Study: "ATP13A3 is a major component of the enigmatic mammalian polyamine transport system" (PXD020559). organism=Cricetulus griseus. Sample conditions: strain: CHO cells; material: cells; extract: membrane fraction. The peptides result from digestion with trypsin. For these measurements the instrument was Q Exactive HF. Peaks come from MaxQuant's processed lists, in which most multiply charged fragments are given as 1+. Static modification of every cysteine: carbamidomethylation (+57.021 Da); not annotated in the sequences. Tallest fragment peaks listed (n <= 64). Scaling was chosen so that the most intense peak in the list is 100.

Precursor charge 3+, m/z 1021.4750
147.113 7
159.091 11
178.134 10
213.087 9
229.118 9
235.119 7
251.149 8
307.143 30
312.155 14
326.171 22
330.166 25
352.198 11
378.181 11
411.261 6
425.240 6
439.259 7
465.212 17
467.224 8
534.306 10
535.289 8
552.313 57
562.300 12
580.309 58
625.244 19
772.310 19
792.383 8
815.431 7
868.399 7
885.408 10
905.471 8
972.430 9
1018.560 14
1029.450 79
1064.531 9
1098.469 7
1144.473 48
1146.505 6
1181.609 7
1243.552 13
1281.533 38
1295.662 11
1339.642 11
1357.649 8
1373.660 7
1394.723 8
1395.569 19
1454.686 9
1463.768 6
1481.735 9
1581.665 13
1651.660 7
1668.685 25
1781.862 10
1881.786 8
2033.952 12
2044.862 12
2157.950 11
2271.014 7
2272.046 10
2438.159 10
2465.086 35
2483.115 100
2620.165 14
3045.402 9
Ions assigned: y1+ 147.113, imm. W 159.091, PD internal 213.087, b2+ 229.118, HP internal 235.119, LH internal 251.149, y2+ 307.143, b3-H2O+ 312.155, PDL internal 326.171, b3+ 330.166, TLH internal 352.198, y3+ 378.181, b4-H2O+ 425.240, y4+ 465.212, DTLH internal 467.224, a5+ 552.313, b5-H2O+ 562.300, b5+ 580.309, y5+ 625.244, y6+ 772.310, b7+ 792.383, b8+ 905.471, y8+ 972.430, b9+ 1018.560, y9+ 1029.450, y10+ 1144.473, b10+ 1181.609, y11+ 1281.533, b11+ 1295.662, b12+ 1394.723, y12+ 1395.569, b13-H2O+ 1463.768, y13+ 1581.665, y14-NH3+ 1651.660, y14+ 1668.685, b15+ 1781.862, y16+ 1881.786, b17+ 2033.952, y17+ 2044.862, y18+ 2157.950, y19+ 2271.014, b21+ 2438.159, y21-H2O+ 2465.086, y21+ 2483.115, y22+ 2620.165
Candidates, best first: {"LDTLHPDLIYNVSWNHN(deam)GSLFCSACK": "99%"}
PTMs: deamidation on N17
Precursor error: -1.0 ppm
Bonds covered: 22 of 25
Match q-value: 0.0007
Protein match: Coronin (Coro1b, G3I3Z5)
Protein's organism: Cricetulus griseus
Measured neutral mass: 3061.403 Da